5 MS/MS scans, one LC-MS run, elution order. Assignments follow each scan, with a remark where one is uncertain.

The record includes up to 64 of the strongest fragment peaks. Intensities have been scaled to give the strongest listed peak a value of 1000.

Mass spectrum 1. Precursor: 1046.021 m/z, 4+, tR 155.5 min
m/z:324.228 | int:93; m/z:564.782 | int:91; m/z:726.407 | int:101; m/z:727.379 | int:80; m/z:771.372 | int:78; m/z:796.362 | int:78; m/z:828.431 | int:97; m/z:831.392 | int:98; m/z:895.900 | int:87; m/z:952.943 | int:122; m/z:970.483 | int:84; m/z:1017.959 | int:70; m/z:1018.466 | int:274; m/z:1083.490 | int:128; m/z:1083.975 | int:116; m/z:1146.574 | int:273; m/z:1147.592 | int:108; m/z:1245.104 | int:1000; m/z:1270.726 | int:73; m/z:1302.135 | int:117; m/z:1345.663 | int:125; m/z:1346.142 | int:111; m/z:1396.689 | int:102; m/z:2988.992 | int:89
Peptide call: KAVVDNVADSFLETSLPLLMMIEAAQAGNEREVEEC(cam)AK as its M+3 isotope
Confidence: 60%
Competing matches: something unlisted (40%)
Fragment assignments:
m/z:324.228 | int:93 | ion:internal-LPL; m/z:564.782 | int:91 | ion:b11-H2O 2+; m/z:726.407 | int:101 | ion:b7; m/z:727.379 | int:80 | ion:unknown; m/z:771.372 | int:78 | ion:unknown; m/z:796.362 | int:78 | ion:unknown; m/z:828.431 | int:97 | ion:unknown; m/z:831.392 | int:98 | ion:y15 2+; m/z:895.900 | int:87 | ion:y16 2+; m/z:952.943 | int:122 | ion:unknown; m/z:970.483 | int:84 | ion:unknown; m/z:1017.959 | int:70 | ion:y18 2+; m/z:1018.466 | int:274 | ion:y18 2+ isotope; m/z:1083.490 | int:128 | ion:y19 2+; m/z:1083.975 | int:116 | ion:unknown; m/z:1146.574 | int:273 | ion:b11; m/z:1147.592 | int:108 | ion:unknown; m/z:1245.104 | int:1000 | ion:y22 2+; m/z:1270.726 | int:73 | ion:unknown; m/z:1302.135 | int:117 | ion:unknown; m/z:1345.663 | int:125 | ion:unknown; m/z:1346.142 | int:111 | ion:unknown; m/z:1396.689 | int:102 | ion:unknown; m/z:2988.992 | int:89 | ion:unknown

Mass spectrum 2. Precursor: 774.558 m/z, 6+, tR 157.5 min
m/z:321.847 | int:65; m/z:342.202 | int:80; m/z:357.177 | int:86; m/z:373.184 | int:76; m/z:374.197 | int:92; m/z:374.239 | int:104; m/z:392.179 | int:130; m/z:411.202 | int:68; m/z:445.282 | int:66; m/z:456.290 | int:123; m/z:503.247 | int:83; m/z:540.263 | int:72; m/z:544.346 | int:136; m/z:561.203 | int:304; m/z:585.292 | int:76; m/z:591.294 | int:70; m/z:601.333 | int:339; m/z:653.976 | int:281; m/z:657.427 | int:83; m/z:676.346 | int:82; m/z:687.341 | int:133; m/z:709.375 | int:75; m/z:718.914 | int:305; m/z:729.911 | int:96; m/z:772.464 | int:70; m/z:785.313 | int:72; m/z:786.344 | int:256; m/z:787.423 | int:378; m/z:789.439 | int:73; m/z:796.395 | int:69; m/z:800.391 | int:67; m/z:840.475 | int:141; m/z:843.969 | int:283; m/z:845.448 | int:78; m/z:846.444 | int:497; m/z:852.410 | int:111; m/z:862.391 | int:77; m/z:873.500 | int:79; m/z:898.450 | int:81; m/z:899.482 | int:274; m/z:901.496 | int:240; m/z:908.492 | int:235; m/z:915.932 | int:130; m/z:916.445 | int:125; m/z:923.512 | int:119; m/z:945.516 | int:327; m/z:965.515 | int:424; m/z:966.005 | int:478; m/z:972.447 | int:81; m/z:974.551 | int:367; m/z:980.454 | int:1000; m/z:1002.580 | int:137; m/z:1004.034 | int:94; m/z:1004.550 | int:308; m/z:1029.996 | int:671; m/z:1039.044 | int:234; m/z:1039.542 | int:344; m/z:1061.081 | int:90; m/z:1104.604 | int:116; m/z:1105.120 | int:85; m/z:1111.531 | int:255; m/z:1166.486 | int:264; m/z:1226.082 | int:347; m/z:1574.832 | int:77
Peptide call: VHHELNQFC(cam)SVHTLQEVYIDLFDQIDENLKTALQSDLVK as its M+3 isotope
Confidence: 55%
Competing matches: VHHELNQFC(cam)SVHTLQEVYIDLFDQ(deam)IDENLKTALQSDLVK as its M+2 isotope (30%); something unlisted (15%)
Deamidation and a 13C precursor both add about 1 Da.
Fragment assignments (first sequence):
m/z:321.847 | int:65 | ion:unknown; m/z:342.202 | int:80 | ion:internal-IDL; m/z:357.177 | int:86 | ion:b6-NH3 2+; m/z:373.184 | int:76 | ion:unknown; m/z:374.197 | int:92 | ion:b3; m/z:374.239 | int:104 | ion:unknown; m/z:392.179 | int:130 | ion:internal-EVY; m/z:411.202 | int:68 | ion:unknown; m/z:445.282 | int:66 | ion:unknown; m/z:456.290 | int:123 | ion:y4-H2O; m/z:503.247 | int:83 | ion:b8 2+; m/z:540.263 | int:72 | ion:unknown; m/z:544.346 | int:136 | ion:unknown; m/z:561.203 | int:304 | ion:unknown; m/z:585.292 | int:76 | ion:unknown; m/z:591.294 | int:70 | ion:unknown; m/z:601.333 | int:339 | ion:unknown; m/z:653.976 | int:281 | ion:b16 3+; m/z:657.427 | int:83 | ion:unknown; m/z:676.346 | int:82 | ion:unknown; m/z:687.341 | int:133 | ion:unknown; m/z:709.375 | int:75 | ion:unknown; m/z:718.914 | int:305 | ion:unknown; m/z:729.911 | int:96 | ion:y13 2+; m/z:772.464 | int:70 | ion:unknown; m/z:785.313 | int:72 | ion:unknown; m/z:786.344 | int:256 | ion:unknown; m/z:787.423 | int:378 | ion:y14 2+; m/z:789.439 | int:73 | ion:unknown; m/z:796.395 | int:69 | ion:unknown; m/z:800.391 | int:67 | ion:unknown; m/z:840.475 | int:141 | ion:unknown; m/z:843.969 | int:283 | ion:y15 2+; m/z:845.448 | int:78 | ion:unknown; m/z:846.444 | int:497 | ion:unknown; m/z:852.410 | int:111 | ion:unknown; m/z:862.391 | int:77 | ion:unknown; m/z:873.500 | int:79 | ion:y8; m/z:898.450 | int:81 | ion:unknown; m/z:899.482 | int:274 | ion:y16-NH3 2+; m/z:901.496 | int:240 | ion:unknown; m/z:908.492 | int:235 | ion:unknown; m/z:915.932 | int:130 | ion:b15 2+; m/z:916.445 | int:125 | ion:unknown; m/z:923.512 | int:119 | ion:unknown; m/z:945.516 | int:327 | ion:unknown; m/z:965.515 | int:424 | ion:y17 2+; m/z:966.005 | int:478 | ion:unknown; m/z:972.447 | int:81 | ion:unknown; m/z:974.551 | int:367 | ion:y9; m/z:980.454 | int:1000 | ion:b16 2+; m/z:1002.580 | int:137 | ion:unknown; m/z:1004.034 | int:94 | ion:unknown; m/z:1004.550 | int:308 | ion:unknown; m/z:1029.996 | int:671 | ion:b17 2+; m/z:1039.044 | int:234 | ion:y18 2+; m/z:1039.542 | int:344 | ion:y18 2+ isotope; m/z:1061.081 | int:90 | ion:unknown; m/z:1104.604 | int:116 | ion:unknown; m/z:1105.120 | int:85 | ion:unknown; m/z:1111.531 | int:255 | ion:b18 2+; m/z:1166.486 | int:264 | ion:unknown; m/z:1226.082 | int:347 | ion:unknown; m/z:1574.832 | int:77 | ion:unknown

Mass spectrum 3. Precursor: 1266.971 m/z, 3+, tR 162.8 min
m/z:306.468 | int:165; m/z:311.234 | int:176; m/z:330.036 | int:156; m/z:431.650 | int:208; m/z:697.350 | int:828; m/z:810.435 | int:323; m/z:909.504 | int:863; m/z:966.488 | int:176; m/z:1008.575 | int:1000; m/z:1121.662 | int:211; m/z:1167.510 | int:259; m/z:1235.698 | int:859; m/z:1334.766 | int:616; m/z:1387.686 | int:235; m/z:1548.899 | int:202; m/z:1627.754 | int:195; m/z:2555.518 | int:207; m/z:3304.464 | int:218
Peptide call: YEDAESLLQEALEKDSNNAETLVNLVVLSQYTAK as its M+1 isotope
Confidence: 50%
Competing matches: something unlisted (50%)
Fragment assignments:
m/z:306.468 | int:165 | ion:unknown; m/z:311.234 | int:176 | ion:unknown; m/z:330.036 | int:156 | ion:unknown; m/z:431.650 | int:208 | ion:unknown; m/z:697.350 | int:828 | ion:y6; m/z:810.435 | int:323 | ion:y7; m/z:909.504 | int:863 | ion:y8; m/z:966.488 | int:176 | ion:unknown; m/z:1008.575 | int:1000 | ion:y9; m/z:1121.662 | int:211 | ion:y10; m/z:1167.510 | int:259 | ion:b21-NH3 2+; m/z:1235.698 | int:859 | ion:y11; m/z:1334.766 | int:616 | ion:y12; m/z:1387.686 | int:235 | ion:unknown; m/z:1548.899 | int:202 | ion:y14; m/z:1627.754 | int:195 | ion:unknown; m/z:2555.518 | int:207 | ion:unknown; m/z:3304.464 | int:218 | ion:unknown

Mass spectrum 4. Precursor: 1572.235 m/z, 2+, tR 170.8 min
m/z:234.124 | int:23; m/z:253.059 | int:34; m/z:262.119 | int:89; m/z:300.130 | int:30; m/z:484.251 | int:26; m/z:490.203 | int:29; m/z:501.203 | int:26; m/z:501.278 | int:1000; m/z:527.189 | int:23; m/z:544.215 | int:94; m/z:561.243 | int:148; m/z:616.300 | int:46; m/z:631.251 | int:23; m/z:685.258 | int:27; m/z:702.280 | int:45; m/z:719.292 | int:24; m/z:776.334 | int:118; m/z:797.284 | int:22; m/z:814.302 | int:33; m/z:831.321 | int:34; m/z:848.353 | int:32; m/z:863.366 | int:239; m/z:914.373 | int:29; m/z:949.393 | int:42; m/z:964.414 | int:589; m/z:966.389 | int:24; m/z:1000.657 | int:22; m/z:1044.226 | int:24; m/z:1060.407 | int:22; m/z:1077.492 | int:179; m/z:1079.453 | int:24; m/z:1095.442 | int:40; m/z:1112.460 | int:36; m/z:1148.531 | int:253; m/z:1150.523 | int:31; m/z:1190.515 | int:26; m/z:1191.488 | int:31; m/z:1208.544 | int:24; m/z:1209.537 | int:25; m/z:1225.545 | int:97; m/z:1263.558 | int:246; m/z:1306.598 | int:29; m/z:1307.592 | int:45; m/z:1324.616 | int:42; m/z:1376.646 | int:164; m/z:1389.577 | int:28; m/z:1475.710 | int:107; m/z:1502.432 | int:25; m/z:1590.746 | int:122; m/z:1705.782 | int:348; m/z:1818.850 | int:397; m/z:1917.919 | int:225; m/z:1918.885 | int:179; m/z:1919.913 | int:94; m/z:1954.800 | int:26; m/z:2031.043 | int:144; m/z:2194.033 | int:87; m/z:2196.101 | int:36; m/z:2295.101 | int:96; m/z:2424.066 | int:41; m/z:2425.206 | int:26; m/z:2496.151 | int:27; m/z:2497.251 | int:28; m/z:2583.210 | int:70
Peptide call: NFNNASAETYLVIDDVIDAITSC(cam)DPQTR as its M+1 isotope
Confidence: 99%
Modifications: carbamidomethylation on C23 | Theoretical neutral mass: 3141.4561 Da | Explained intensity: 80%
Fragment assignments:
m/z:234.124 | int:23 | ion:a2; m/z:253.059 | int:34 | ion:unknown; m/z:262.119 | int:89 | ion:b2; m/z:300.130 | int:30 | ion:internal-NNA; m/z:484.251 | int:26 | ion:y4-NH3; m/z:490.203 | int:29 | ion:b4; m/z:501.203 | int:26 | ion:unknown; m/z:501.278 | int:1000 | ion:y4; m/z:527.189 | int:23 | ion:unknown; m/z:544.215 | int:94 | ion:b5-NH3; m/z:561.243 | int:148 | ion:b5; m/z:616.300 | int:46 | ion:y5; m/z:631.251 | int:23 | ion:b6-NH3; m/z:685.258 | int:27 | ion:unknown; m/z:702.280 | int:45 | ion:b7-NH3; m/z:719.292 | int:24 | ion:unknown; m/z:776.334 | int:118 | ion:y6; m/z:797.284 | int:22 | ion:unknown; m/z:814.302 | int:33 | ion:unknown; m/z:831.321 | int:34 | ion:b8-NH3; m/z:848.353 | int:32 | ion:b8; m/z:863.366 | int:239 | ion:y7; m/z:914.373 | int:29 | ion:unknown; m/z:949.393 | int:42 | ion:b9; m/z:964.414 | int:589 | ion:y8; m/z:966.389 | int:24 | ion:unknown; m/z:1000.657 | int:22 | ion:unknown; m/z:1044.226 | int:24 | ion:unknown; m/z:1060.407 | int:22 | ion:unknown; m/z:1077.492 | int:179 | ion:y9; m/z:1079.453 | int:24 | ion:unknown; m/z:1095.442 | int:40 | ion:b10-NH3; m/z:1112.460 | int:36 | ion:b10; m/z:1148.531 | int:253 | ion:y10; m/z:1150.523 | int:31 | ion:unknown; m/z:1190.515 | int:26 | ion:unknown; m/z:1191.488 | int:31 | ion:unknown; m/z:1208.544 | int:24 | ion:unknown; m/z:1209.537 | int:25 | ion:unknown; m/z:1225.545 | int:97 | ion:b11; m/z:1263.558 | int:246 | ion:y11; m/z:1306.598 | int:29 | ion:b12-H2O; m/z:1307.592 | int:45 | ion:b12-NH3; m/z:1324.616 | int:42 | ion:b12; m/z:1376.646 | int:164 | ion:y12; m/z:1389.577 | int:28 | ion:unknown; m/z:1475.710 | int:107 | ion:y13; m/z:1502.432 | int:25 | ion:unknown; m/z:1590.746 | int:122 | ion:y14; m/z:1705.782 | int:348 | ion:y15; m/z:1818.850 | int:397 | ion:y16; m/z:1917.919 | int:225 | ion:y17; m/z:1918.885 | int:179 | ion:unknown; m/z:1919.913 | int:94 | ion:unknown; m/z:1954.800 | int:26 | ion:unknown; m/z:2031.043 | int:144 | ion:unknown; m/z:2194.033 | int:87 | ion:unknown; m/z:2196.101 | int:36 | ion:unknown; m/z:2295.101 | int:96 | ion:y20; m/z:2424.066 | int:41 | ion:unknown; m/z:2425.206 | int:26 | ion:unknown; m/z:2496.151 | int:27 | ion:unknown; m/z:2497.251 | int:28 | ion:unknown; m/z:2583.210 | int:70 | ion:unknown

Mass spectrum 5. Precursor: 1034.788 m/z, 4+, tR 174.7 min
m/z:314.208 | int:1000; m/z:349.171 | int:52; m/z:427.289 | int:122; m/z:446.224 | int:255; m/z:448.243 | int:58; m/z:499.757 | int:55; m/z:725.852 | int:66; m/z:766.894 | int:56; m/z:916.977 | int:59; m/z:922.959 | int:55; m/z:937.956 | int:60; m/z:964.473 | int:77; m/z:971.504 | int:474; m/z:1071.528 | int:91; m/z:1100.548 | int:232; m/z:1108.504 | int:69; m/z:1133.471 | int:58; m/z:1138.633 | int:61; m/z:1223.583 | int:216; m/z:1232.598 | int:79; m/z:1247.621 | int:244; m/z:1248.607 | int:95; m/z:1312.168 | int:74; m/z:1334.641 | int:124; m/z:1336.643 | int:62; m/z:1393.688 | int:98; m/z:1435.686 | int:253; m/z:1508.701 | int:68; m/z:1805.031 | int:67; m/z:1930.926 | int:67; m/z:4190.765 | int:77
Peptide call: SILIPFPIIDDKLVEDTEDFALTLTSFEPEVTVSPDK as its M+2 isotope
Confidence: 60%
Competing matches: something unlisted (40%)
Fragment assignments:
m/z:314.208 | int:1000 | ion:b3; m/z:349.171 | int:52 | ion:unknown; m/z:427.289 | int:122 | ion:b4; m/z:446.224 | int:255 | ion:y4; m/z:448.243 | int:58 | ion:unknown; m/z:499.757 | int:55 | ion:unknown; m/z:725.852 | int:66 | ion:unknown; m/z:766.894 | int:56 | ion:unknown; m/z:916.977 | int:59 | ion:unknown; m/z:922.959 | int:55 | ion:unknown; m/z:937.956 | int:60 | ion:unknown; m/z:964.473 | int:77 | ion:unknown; m/z:971.504 | int:474 | ion:y9; m/z:1071.528 | int:91 | ion:unknown; m/z:1100.548 | int:232 | ion:y10; m/z:1108.504 | int:69 | ion:unknown; m/z:1133.471 | int:58 | ion:unknown; m/z:1138.633 | int:61 | ion:unknown; m/z:1223.583 | int:216 | ion:unknown; m/z:1232.598 | int:79 | ion:unknown; m/z:1247.621 | int:244 | ion:y11; m/z:1248.607 | int:95 | ion:unknown; m/z:1312.168 | int:74 | ion:unknown; m/z:1334.641 | int:124 | ion:y12; m/z:1336.643 | int:62 | ion:unknown; m/z:1393.688 | int:98 | ion:unknown; m/z:1435.686 | int:253 | ion:y13; m/z:1508.701 | int:68 | ion:unknown; m/z:1805.031 | int:67 | ion:unknown; m/z:1930.926 | int:67 | ion:unknown; m/z:4190.765 | int:77 | ion:unknown

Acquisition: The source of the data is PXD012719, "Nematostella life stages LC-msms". Taxon: Nematostella vectensis. Protein digestion was performed with trypsin. The instrument was Q Exactive, and the fragmentation method was HCD.